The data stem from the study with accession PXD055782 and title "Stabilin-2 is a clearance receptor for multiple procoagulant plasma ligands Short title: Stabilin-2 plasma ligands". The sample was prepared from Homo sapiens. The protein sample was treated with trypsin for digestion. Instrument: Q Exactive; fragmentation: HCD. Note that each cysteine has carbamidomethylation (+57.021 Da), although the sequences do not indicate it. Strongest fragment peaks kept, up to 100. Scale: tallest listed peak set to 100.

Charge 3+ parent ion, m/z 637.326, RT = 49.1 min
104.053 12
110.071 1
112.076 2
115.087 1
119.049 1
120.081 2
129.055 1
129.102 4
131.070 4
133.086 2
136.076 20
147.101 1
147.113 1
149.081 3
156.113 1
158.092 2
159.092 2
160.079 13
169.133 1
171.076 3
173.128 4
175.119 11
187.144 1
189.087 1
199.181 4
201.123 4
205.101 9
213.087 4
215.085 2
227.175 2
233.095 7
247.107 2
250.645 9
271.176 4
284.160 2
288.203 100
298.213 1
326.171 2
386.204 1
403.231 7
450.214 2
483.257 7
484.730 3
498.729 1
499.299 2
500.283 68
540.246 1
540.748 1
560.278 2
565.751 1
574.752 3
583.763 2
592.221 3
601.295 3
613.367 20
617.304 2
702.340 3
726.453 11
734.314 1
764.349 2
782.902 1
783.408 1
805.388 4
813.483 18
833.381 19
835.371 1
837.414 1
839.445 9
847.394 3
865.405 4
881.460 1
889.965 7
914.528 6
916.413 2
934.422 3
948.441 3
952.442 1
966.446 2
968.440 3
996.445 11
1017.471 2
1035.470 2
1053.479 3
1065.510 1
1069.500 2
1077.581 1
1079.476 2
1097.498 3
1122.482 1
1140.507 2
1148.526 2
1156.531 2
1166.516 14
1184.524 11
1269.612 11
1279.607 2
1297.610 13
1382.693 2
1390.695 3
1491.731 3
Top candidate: MTLDRSEYTSLIPN[Deamidated]LR
Estimated probability: 0.99
Modifications: deamidation on N14; Monoisotopic mass: 1908.9615 Da; Backbone bonds with an ion: 13 of 15; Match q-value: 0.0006; Species: Homo sapiens
Fragment matches: 175.119 y1; 288.203 y2; 403.231 y3; 500.283 y4; 250.645 y4++; 613.367 y5; 726.453 y6; 813.483 y7; 914.528 y8; 782.902 y13++; 839.445 y14++; 889.965 y15++; 233.095 b2; 617.304 b5; 833.381 b7; 996.445 b8; 498.729 b8++; 1097.498 b9; 1184.524 b10; 1297.610 b11; 158.092 y1-NH3; 271.176 y2-NH3; 386.204 y3-NH3; 483.257 y4-NH3; 881.460 y15-NH3++; 215.085 b2-H2O; 1079.476 b9-H2O; 540.246 b9-H2O++; 1166.516 b10-H2O; 583.763 b10-H2O++; 1279.607 b11-H2O; 205.101 a2; 805.388 a7; 1069.500 a9; 1156.531 a10; 1269.612 a11; 171.076 int(TS-H2O); 173.128 int(SL-CO); 189.087 int(TS); 199.181 int(LI-CO); 201.123 int(SL); 213.087 int(PN[Deamidated]); 227.175 int(LI); 326.171 int(IPN[Deamidated]); 104.053 M immonium; 136.076 Y immonium; 540.748 b9-H2O++ isotope; 783.408 y13++ isotope